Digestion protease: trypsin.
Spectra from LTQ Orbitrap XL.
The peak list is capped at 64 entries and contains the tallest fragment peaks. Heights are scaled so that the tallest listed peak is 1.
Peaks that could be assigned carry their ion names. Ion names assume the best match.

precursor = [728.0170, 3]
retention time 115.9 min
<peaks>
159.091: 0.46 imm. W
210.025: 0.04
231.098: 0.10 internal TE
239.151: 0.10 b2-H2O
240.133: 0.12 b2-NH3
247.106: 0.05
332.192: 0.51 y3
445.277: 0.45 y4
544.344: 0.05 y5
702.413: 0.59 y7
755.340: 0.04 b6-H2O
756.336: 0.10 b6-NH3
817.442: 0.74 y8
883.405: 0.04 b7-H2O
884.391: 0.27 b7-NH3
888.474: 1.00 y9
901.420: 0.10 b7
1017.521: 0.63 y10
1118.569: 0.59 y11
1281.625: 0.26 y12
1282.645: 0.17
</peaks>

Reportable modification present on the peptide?
No, there is none to report.

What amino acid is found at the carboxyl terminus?
That is lysine (K).

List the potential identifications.
QKQDSWQYTEADGTVLGQK
Chance of being right: 99%

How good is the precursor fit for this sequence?
The computed m/z is 728.0186; the error is therefore -2.1 ppm.